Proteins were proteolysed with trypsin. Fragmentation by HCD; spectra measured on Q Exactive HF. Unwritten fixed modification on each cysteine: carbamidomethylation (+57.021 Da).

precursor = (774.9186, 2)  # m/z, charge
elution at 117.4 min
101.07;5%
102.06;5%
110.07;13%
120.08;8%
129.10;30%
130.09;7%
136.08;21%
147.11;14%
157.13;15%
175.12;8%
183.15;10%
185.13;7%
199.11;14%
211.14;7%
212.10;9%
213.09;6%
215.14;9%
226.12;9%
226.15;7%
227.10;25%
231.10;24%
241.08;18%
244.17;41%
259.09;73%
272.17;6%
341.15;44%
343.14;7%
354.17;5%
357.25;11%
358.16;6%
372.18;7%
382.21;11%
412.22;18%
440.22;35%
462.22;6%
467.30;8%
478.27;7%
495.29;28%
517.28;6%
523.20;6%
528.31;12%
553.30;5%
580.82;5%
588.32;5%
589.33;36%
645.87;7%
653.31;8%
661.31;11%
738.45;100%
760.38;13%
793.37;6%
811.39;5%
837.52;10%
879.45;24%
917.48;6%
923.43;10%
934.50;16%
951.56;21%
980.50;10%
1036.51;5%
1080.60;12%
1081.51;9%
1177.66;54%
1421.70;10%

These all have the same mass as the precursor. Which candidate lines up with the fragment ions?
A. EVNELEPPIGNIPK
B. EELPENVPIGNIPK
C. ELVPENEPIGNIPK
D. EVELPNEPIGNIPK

B, which is EELPENVPIGNIPK.

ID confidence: 99%
Peak annotations: a1 102.06, y1-H2O 129.10, y1-NH3 130.09, y1 147.11, internal-LP-CO 183.15, internal-PE-CO 199.11, internal-LP 211.14, y2-H2O 226.15, internal-PE 227.10, a2 231.10, b2-H2O 241.08, y2 244.17, b2 259.09, internal-PEN 341.15, b3-H2O 354.17, y3 357.25, b3 372.18, internal-PIGN 382.21, internal-PENV 440.22, internal-PIGNI 495.29, y5 528.31, y11-NH3++ 580.82, y11++ 589.33, y12++ 645.87, y7 738.45, b7-H2O 793.37, b7 811.39, y8 837.52, y9 951.56, y10 1080.60, y11 1177.66
Probably mixed in: ALSDHHVYLEGTLLKPNMVTPGHACPIK/4 at m/z 775.40, with b2 185.13, y4 517.28, y5 588.32, b6 661.31, b7 760.38, y8 879.45, b8 923.43, y9 980.50, y13 1421.70